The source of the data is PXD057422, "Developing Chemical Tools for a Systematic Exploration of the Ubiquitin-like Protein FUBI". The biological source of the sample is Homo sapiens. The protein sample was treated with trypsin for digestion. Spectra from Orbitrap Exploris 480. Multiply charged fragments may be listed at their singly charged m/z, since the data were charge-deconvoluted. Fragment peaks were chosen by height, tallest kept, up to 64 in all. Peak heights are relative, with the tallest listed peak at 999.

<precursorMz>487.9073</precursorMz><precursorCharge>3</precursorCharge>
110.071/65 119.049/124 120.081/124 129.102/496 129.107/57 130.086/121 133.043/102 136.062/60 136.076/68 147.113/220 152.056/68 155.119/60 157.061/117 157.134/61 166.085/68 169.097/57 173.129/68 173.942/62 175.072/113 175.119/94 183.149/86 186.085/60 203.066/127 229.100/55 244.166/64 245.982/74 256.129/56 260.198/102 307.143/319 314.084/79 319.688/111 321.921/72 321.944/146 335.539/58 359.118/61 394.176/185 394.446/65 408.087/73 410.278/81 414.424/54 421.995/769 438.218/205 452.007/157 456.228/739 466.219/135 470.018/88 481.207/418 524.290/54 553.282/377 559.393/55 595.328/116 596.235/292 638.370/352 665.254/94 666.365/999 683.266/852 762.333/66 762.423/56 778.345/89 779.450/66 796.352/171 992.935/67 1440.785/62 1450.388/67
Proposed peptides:
#1 C(+39.99)LKAPILSDSSC(+57.02)K	0.70
Neutral mass: 1460.700 Da
Explained peaks: b6+ = 666.365, y6+ = 683.266, b4+ = 456.228, y1-H2O+ = 129.102, y4+ = 481.207, b5+ = 553.282, a6+ = 638.370, y2+ = 307.143, y5+ = 596.235, y1+ = 147.113, b4-H2O+ = 438.218, y3+ = 394.176, y7+ = 796.352, int SD = 203.066, y1-NH3+ = 130.086, int SS-H2O = 157.061, int SS = 175.072, immonium C(cam) = 133.043, y6-H2O+ = 665.254, y7-H2O+ = 778.345, int LKAP = 410.278, b7+ = 779.450, int AP = 169.097, b7-NH3+ = 762.423, a2+ = 229.100